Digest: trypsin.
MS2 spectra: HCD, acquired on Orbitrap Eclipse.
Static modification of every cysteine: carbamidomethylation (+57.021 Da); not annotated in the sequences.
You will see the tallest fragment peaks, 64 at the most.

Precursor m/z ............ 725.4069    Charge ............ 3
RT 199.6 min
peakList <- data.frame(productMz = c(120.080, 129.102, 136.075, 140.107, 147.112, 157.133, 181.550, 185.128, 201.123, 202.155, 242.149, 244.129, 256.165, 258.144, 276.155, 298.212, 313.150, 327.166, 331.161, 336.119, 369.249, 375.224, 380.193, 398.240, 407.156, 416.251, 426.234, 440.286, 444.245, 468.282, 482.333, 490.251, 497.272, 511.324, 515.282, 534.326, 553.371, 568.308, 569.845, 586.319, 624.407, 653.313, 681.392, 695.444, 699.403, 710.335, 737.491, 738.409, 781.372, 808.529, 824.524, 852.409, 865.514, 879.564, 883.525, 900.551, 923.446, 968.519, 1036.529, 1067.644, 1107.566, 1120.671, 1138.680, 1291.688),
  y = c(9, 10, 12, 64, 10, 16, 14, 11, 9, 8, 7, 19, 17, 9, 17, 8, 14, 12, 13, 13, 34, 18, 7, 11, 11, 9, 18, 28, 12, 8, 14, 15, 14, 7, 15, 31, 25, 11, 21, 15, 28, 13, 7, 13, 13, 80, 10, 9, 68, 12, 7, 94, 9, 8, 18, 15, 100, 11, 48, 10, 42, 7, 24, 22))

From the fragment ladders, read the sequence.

The neutral mass of the precursor (m/z 725.4069, 3+) is 2173.199 Da.

y-ion ladder, read starting at the C-terminus, from H2O plus a proton (19.018):
y1 147.112: +128.094 = K
y2 276.155: +129.043 = E
y3 375.224: +99.069 = V
y4 490.251: +115.027 = D
y5 653.313: +163.062 = Y
y6 710.335: +57.022 = G
y7 781.372: +71.037 = A
y8 852.409: +71.037 = A
y9 923.446: +71.037 = A
y10 1036.529: +113.083 = L/I
y11 1107.566: +71.037 = A
y? 1291.688: +184.122 = possibly A + L/I (order not shown)
From the last y ion up to MH+: 882.52 = an unassigned stretch

b ions: N-terminus first, starting mass one proton (1.007):
b? 244.129: +243.122 = possibly D + K, or R + S (order not shown)
b? 331.161: +87.032 = S
b? 444.245: +113.084 = L/I
b? 515.282: +71.037 = A
b? 586.319: +71.037 = A
b? 699.403: +113.084 = L/I
b? 883.525: +184.122 = possibly A + L/I (order not shown)
b? 1067.644: +184.119 = possibly A + L/I (order not shown)
b? 1138.680: +71.036 = A

What the steps support is [243.122 Da]SLAAL[184.122 Da][184.119 Da]ALAAAGYDVEK; they leave the rest open. Read L as L or I.

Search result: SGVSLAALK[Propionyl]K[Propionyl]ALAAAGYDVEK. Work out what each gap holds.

243.122: SGV, 243.122 by calculation
184.122: K[Propionyl], 184.121 by calculation
184.119: K[Propionyl], 184.121 by calculation
Peptide mass: 2173.199 Da (calculated).

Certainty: 90%
Explained peaks:
147.112 → y1 +K
276.155 → y2 +E
375.224 → y3 +V
490.251 → y4 +D
653.313 → y5 +Y
710.335 → y6 +G
781.372 → y7 +A
852.409 → y8 +A
923.446 → y9 +A
1036.529 → y10 +L
1107.566 → y11 +A
1291.688 → y12 +K[Propionyl]
738.409 → y13²⁺ +K[Propionyl]
244.129 → b3 +SGV
331.161 → b4 +S
444.245 → b5 +L
515.282 → b6 +A
586.319 → b7 +A
699.403 → b8 +L
883.525 → b9 +K[Propionyl]
1067.644 → b10 +K[Propionyl]
534.326 → b10²⁺
1138.680 → b11 +A
569.845 → b11²⁺
129.102 → y1-H2O
258.144 → y2-H2O
313.150 → b4-H2O
426.234 → b5-H2O
497.272 → b6-H2O
568.308 → b7-H2O
681.392 → b8-H2O
865.514 → b9-H2O
1120.671 → b11-H2O
416.251 → a5
157.133 → int. LA-CO
185.128 → int. LA
201.123 → int. SL
256.165 → int. K[Propionyl]A
298.212 → int. LK[Propionyl]
336.119 → int. GYD
369.249 → int. K[Propionyl]K[Propionyl]
407.156 → int. AGYD
440.286 → int. K[Propionyl]K[Propionyl]A
482.333 → int. LK[Propionyl]K[Propionyl]
553.371 → int. ALK[Propionyl]K[Propionyl]
136.075 → imm. Y